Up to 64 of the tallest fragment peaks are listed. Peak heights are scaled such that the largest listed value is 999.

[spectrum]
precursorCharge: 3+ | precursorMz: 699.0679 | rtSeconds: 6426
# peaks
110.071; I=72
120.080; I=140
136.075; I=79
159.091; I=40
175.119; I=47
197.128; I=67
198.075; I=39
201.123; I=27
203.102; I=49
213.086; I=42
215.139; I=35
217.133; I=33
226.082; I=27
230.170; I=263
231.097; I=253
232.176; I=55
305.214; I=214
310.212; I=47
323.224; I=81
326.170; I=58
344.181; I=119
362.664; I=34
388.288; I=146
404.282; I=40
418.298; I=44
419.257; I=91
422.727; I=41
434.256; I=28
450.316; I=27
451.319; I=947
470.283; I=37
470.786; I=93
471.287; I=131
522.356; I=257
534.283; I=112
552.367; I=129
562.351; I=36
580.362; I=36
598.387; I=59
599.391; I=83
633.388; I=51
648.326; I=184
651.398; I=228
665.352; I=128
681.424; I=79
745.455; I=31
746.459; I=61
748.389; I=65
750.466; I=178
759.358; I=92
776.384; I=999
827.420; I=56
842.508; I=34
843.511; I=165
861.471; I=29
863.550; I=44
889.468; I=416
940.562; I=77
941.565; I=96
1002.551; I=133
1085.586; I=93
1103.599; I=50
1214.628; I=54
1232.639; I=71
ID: [TMTpro]-NDNQILTEIVEAK[TMTpro]
Conf.: 99%
Modifications: a TMTpro tag on the N-terminus and a TMTpro tag on K13
Theoretical neutral mass: 2094.1818 Da
Matched intensity: 65%
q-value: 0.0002
Protein match: Protein O-GlcNAcase (Oga, Q9EQQ9)
Organism: Mus musculus
Order not fixed by the main ion series: none
Peak annotations:
mz,ion
197.128,LT-H2O internal
203.102,TE-CO internal
213.086,TE-H2O internal
215.139,LT internal
231.097,TE internal
305.214,tag ion
326.170,LTE-H2O internal
344.181,LTE internal
419.257,b1+
451.319,y1+
522.356,y2+
534.283,b2+
633.388,y3-H2O+
648.326,b3+
651.398,y3+
748.389,a4+
750.466,y4+
759.358,b4-NH3+
776.384,b4+
861.471,a5+
863.550,y5+
889.468,b5+
1002.551,b6+
1085.586,b7-H2O+
1103.599,b7+
1214.628,b8-H2O+
1232.639,b8+

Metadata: The specimen is from Mus musculus. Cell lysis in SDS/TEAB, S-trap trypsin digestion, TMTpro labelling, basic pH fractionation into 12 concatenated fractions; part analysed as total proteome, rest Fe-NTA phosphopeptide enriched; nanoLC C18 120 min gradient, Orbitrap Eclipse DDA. Sample conditions: material: chondrocytes; extract: total protein (unenriched); fraction: 10. The protease used was trypsin.